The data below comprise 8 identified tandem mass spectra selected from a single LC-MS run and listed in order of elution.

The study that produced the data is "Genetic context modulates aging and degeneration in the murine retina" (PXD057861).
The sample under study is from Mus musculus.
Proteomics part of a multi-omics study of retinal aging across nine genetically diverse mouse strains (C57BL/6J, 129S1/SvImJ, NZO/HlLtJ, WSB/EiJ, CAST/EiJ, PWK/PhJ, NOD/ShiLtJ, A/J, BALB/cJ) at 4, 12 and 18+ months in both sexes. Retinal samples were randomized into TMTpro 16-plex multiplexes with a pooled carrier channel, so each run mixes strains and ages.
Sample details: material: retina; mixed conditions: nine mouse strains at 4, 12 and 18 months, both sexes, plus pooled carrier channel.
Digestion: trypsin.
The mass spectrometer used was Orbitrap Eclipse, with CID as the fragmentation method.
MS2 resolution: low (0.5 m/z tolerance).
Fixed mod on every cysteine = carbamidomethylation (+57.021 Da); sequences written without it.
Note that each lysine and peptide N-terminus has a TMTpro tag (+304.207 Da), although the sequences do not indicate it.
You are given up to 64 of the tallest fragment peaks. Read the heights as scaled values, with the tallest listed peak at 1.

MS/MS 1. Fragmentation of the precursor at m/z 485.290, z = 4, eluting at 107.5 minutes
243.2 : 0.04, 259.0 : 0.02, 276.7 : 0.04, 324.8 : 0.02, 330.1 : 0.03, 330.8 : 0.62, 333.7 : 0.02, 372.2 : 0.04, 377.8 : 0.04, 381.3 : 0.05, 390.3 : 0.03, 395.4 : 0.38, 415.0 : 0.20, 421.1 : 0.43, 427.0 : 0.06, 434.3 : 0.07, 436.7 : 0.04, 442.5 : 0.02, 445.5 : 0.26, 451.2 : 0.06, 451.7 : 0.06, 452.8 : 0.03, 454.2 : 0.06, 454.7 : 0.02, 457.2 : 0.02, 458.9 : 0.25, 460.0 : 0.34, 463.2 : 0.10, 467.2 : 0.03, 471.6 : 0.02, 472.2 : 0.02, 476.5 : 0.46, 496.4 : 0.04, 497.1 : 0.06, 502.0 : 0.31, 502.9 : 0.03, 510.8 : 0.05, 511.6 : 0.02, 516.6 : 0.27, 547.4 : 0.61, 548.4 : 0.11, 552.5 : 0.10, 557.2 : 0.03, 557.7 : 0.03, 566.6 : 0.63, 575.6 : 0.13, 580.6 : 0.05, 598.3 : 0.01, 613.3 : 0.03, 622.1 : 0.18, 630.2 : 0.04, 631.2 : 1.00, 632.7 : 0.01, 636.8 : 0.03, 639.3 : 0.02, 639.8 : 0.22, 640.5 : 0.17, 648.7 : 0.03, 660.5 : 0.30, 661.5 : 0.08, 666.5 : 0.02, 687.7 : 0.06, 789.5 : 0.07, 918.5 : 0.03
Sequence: EILEELQLNTK (confidence 0.99)
Matched intensity: 42%
Cleavages seen: 8 of 10
Annotation:
276.7,y2++
330.8,b3++
390.3,y4++
395.4,b4++
445.5,y5-H2O++
460.0,b5++
510.8,y6++
516.6,b6++
547.4,b2
548.4,b2 isotope
552.5,y2
575.6,y7++
639.8,y8++
660.5,b3
661.5,b3 isotope
666.5,y3
789.5,b4
918.5,b5

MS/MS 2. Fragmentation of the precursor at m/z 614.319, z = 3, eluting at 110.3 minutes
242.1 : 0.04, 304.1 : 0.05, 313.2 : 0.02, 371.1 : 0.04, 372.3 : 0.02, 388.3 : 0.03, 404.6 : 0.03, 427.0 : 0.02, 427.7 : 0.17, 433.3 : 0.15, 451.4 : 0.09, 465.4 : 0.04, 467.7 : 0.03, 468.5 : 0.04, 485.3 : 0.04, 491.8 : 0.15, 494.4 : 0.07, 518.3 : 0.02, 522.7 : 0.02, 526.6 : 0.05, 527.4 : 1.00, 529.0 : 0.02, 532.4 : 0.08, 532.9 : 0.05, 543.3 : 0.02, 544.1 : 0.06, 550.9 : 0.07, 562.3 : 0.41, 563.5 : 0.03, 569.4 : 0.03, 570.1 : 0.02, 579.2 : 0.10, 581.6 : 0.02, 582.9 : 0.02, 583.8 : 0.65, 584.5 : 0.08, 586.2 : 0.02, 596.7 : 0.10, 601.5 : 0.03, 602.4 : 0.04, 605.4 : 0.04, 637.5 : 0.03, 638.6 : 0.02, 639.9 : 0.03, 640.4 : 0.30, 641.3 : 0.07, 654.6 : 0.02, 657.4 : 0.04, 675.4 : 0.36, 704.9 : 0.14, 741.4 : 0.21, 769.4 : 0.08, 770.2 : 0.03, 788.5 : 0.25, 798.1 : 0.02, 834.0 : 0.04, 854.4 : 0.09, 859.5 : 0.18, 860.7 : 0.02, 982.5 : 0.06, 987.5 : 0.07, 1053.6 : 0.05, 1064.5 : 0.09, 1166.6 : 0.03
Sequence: CFELQALLEEER (confidence 0.99)
Matched intensity: 76%
Cleavages seen: 10 of 11
Annotation:
304.1,y2
427.7,b4++
433.3,y3
465.4,b1
491.8,b5++
494.4,y8++
518.3,b6-H2O++
527.4,b6++
550.9,y9++
562.3,y4
563.5,y4 isotope
583.8,b7++
640.4,b8++
657.4,y5-H2O
675.4,y5
704.9,b9++
741.4,b3
769.4,b10++
788.5,y6
834.0,b11++
854.4,b4
859.5,y7
860.7,y7 isotope
982.5,b5
987.5,y8
1053.6,b6
1166.6,b7

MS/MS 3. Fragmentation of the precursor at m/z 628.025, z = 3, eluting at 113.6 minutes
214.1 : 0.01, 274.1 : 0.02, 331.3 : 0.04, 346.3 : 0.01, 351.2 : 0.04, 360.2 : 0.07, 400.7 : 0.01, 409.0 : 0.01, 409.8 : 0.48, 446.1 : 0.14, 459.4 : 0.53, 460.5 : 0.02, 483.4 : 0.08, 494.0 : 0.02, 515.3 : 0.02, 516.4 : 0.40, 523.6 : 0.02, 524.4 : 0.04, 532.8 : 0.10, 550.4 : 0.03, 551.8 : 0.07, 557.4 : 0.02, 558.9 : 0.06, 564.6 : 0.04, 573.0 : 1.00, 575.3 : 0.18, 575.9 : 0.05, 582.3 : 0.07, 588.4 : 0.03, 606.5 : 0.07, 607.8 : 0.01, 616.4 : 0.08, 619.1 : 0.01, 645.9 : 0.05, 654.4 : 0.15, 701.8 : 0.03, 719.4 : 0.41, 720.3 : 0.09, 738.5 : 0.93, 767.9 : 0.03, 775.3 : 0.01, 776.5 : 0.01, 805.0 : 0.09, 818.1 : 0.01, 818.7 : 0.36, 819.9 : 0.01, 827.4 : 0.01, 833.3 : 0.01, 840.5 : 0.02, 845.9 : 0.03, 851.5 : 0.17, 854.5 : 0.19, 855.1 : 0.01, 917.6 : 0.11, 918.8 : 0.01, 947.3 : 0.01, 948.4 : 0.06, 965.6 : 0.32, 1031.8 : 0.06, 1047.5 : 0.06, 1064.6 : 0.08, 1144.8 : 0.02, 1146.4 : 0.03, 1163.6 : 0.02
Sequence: VTTIVVNIYEDGVR (confidence 0.99)
Matched intensity: 84%
Cleavages seen: 11 of 13
Annotation:
331.3,y3
409.8,b5++
446.1,y4
459.4,b6++
483.4,y8++
516.4,b7++
532.8,y9++
573.0,b8++
575.3,y5
582.3,y10++
588.4,b3-H2O
606.5,b3
654.4,b9++
719.4,b4 or b10++
738.5,y6
805.0,b12++
818.7,b5
851.5,y7
854.5,b13++
917.6,b6
918.8,b6 isotope
948.4,y8-NH3
965.6,y8
1031.8,b7
1064.6,y9
1144.8,b8

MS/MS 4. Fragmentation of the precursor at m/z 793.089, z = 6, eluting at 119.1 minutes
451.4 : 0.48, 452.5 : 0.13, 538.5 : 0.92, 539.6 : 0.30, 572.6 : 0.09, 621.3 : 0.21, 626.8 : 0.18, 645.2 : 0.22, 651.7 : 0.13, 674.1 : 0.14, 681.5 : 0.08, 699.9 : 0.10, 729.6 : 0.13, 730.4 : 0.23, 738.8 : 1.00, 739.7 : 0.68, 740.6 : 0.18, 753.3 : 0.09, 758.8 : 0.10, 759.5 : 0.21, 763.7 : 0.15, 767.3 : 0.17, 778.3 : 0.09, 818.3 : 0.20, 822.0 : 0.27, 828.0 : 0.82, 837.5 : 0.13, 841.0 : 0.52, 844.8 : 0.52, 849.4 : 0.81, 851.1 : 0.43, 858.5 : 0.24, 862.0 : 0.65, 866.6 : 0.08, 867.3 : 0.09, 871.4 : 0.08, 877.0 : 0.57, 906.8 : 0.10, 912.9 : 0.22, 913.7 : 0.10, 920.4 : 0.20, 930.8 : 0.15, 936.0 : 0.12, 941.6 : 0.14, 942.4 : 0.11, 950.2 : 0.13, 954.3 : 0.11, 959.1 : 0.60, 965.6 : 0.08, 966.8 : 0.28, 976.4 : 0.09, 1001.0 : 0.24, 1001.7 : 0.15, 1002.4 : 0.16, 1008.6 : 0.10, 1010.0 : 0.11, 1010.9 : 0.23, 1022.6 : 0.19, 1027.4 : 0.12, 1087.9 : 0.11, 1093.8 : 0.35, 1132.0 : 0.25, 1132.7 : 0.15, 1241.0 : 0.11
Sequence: VQHAPPEMGPQPSAEASWQFFMSDKPLNLSVSLSK (confidence 0.90)
Matched intensity: 25%
Cleavages seen: 8 of 34
Annotation:
451.4,y1
452.5,y1 isotope
538.5,y2
539.6,y2 isotope
651.7,y3
738.8,y4 or b11++
837.5,b5 or y5
866.6,b14++
912.9,y18+++
965.6,y20+++
966.8,b16++
1008.6,y21+++
1241.0,b20++

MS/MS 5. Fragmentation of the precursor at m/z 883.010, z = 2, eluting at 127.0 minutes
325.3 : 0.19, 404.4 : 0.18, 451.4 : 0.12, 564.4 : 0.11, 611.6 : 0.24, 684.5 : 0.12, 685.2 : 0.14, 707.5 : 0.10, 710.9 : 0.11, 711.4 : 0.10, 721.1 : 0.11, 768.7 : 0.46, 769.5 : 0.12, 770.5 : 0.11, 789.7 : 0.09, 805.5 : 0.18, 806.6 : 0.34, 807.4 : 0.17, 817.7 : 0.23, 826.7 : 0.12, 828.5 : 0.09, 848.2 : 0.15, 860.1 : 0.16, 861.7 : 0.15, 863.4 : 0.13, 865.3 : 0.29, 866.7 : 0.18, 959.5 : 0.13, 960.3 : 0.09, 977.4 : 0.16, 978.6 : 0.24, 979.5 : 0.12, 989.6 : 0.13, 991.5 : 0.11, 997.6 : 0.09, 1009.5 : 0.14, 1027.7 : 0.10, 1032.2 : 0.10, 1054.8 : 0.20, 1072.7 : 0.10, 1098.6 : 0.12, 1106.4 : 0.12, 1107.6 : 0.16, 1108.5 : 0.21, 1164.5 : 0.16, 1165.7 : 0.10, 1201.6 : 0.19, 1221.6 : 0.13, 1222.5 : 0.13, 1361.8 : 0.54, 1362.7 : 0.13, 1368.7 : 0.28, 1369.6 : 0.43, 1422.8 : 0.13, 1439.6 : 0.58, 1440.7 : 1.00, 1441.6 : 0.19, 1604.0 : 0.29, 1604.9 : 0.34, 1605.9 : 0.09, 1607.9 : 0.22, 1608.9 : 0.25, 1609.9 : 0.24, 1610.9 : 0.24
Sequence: VCFGIQLLNAVAR (confidence 0.90)
Matched intensity: 18%
Cleavages seen: 5 of 12
Annotation:
404.4,b1
564.4,b2
711.4,b3
768.7,b4
769.5,b4 isotope
997.6,y9
1009.5,b6
1054.8,y10
1201.6,y11
1361.8,y12
1362.7,y12 isotope

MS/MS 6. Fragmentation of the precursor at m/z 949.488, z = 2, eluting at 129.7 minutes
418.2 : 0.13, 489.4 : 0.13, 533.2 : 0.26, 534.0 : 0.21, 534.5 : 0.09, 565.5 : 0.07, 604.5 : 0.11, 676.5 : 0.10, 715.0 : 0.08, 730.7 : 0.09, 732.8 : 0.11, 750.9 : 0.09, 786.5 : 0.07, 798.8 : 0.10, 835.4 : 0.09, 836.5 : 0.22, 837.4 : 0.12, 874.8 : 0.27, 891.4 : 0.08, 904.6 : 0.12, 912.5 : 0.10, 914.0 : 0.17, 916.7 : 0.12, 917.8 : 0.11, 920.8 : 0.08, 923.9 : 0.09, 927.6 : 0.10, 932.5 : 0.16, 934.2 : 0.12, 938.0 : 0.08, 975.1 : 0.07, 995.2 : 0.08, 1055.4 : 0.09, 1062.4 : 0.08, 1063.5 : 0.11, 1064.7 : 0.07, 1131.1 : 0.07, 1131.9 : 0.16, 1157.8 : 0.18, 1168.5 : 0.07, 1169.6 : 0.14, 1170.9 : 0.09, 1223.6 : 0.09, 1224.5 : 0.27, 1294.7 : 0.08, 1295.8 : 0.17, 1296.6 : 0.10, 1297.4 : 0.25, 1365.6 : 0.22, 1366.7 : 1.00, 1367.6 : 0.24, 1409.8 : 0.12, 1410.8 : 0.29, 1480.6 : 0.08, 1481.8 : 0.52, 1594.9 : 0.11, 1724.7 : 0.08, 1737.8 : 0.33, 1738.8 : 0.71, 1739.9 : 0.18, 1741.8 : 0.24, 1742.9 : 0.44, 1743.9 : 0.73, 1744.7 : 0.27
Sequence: LDAACFWQIWQR (confidence 0.90)
Matched intensity: 15%
Cleavages seen: 8 of 11
Annotation:
418.2,b1
489.4,y3
533.2,b2
604.5,b3
835.4,b5
916.7,y6
1063.5,y7
1064.7,y7 isotope
1168.5,b7
1223.6,y8
1294.7,y9
1365.6,y10
1409.8,b9
1480.6,y11

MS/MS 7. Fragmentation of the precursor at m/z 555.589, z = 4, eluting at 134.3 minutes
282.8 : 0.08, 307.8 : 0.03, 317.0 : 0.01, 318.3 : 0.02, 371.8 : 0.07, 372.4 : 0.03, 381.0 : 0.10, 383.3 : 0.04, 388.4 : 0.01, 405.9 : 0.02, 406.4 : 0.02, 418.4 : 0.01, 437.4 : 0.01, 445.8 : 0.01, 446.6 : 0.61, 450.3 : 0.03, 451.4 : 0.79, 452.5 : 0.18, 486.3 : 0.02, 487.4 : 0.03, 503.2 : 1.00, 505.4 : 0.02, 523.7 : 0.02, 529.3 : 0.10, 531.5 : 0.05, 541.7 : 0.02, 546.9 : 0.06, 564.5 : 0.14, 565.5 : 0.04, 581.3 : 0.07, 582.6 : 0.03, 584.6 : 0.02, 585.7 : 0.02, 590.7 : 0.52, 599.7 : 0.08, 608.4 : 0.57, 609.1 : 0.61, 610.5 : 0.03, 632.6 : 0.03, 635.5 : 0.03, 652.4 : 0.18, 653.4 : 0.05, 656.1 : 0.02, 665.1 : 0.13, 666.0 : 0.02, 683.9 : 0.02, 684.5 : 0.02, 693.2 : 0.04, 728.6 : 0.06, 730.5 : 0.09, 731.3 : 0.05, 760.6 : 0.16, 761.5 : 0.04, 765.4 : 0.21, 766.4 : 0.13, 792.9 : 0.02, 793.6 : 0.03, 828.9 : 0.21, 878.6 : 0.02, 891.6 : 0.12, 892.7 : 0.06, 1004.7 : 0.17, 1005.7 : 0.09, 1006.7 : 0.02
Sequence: LLTQMLPPSVAEALK (confidence 0.99)
Matched intensity: 63%
Cleavages seen: 10 of 14
Annotation:
282.8,y2++
318.3,y3++
381.0,b4++
418.4,b1
446.6,b5++
451.4,y1
452.5,y1 isotope
503.2,b6++ or y7-NH3++
531.5,b2
564.5,y2
565.5,y2 isotope
608.4,y9++
632.6,b3
635.5,y3
665.1,y10++
728.6,b11++
730.5,y11++
760.6,b4
761.5,b4 isotope
828.9,b13++
891.6,b5
1004.7,b6
1005.7,b6 isotope

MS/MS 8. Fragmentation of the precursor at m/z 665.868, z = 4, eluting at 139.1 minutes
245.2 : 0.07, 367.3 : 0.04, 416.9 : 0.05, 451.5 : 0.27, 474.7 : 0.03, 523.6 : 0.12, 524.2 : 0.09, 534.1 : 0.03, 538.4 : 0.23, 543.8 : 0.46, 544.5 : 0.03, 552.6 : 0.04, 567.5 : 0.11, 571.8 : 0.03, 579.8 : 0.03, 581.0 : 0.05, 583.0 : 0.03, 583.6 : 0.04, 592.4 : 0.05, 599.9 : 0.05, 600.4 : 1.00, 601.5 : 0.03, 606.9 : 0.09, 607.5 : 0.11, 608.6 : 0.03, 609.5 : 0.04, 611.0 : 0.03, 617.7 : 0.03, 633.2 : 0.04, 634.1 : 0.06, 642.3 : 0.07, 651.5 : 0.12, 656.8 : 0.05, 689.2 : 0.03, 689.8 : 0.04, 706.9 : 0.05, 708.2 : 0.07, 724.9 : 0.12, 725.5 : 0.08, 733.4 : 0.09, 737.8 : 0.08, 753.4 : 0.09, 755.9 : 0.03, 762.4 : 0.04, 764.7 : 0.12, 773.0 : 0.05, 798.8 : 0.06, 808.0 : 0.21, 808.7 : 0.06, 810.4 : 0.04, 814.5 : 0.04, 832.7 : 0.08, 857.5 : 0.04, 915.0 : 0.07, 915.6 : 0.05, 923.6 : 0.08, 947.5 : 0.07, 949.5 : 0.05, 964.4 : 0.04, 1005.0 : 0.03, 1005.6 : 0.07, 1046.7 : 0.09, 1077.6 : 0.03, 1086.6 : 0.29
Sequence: LTDVVDVSDEAGLDYLLSK (confidence 0.99)
Matched intensity: 33%
Cleavages seen: 11 of 18
Annotation:
451.5,y1
524.2,b7++
538.4,y2
567.5,b8++
606.9,y8++
651.5,y3
706.9,y10++
724.9,b11++
733.4,b4
753.4,b12++
764.7,y4 or y11++
808.0,y12++
832.7,b5
857.5,y13++
915.0,y14++
947.5,b6
1046.7,b7